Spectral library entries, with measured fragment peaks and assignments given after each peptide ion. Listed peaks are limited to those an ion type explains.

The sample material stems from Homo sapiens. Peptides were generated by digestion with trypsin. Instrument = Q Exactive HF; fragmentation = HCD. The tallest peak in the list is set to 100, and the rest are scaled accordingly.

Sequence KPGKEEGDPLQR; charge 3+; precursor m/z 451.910
175.119 53.1 "y1"
257.161 18.4 "y4++"
283.177 13.3 "b3"
303.179 12.2 "y2"
416.261 12.6 "y3"
513.315 100.0 "y4"
564.785 7.9 "y10++"
613.313 31.5 "y11++"
685.364 11.0 "y6"
814.407 13.8 "y7"
943.446 11.7 "y8"
Reliability: 0.99

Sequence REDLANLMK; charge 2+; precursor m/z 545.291
129.102 54.7 "y1-H2O"
130.086 40.4 "y1-NH3"
147.113 54.1 "y1"
158.092 4.5 "AN-CO internal"
186.087 4.5 "AN internal"
201.124 28.0 "DL-CO internal"
229.118 12.0 "DL internal"
260.143 4.6 "y2-H2O"
278.153 31.2 "y2"
293.152 5.9 "b5++"
350.175 6.4 "b6++"
391.238 4.5 "y3"
401.178 15.2 "b3"
514.262 15.9 "b4"
536.779 7.8 "prec-NH3++"
585.299 21.6 "b5"
682.316 6.5 "b6-NH3"
699.342 100.0 "b6"
784.431 45.2 "a7"
795.398 4.8 "b7-NH3"
812.426 57.9 "b7"
915.471 18.7 "a8"
943.467 25.4 "b8"
Reliability: 0.99

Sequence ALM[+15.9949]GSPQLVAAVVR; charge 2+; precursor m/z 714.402
157.134 23.1 "a2"
175.119 43.2 "y1"
185.128 23.2 "b2"
292.096 9.9 "M[+15.9949]GS internal"
332.162 6.7 "b3"
412.220 11.0 "b5-CH4SO"
476.215 6.9 "b5"
476.801 12.1 "y9++"
515.330 16.1 "y5"
614.398 11.7 "y6"
727.482 12.4 "y7"
952.594 100.0 "y9"
1039.624 8.9 "y10"
1096.647 28.3 "y11"
Reliability: 0.90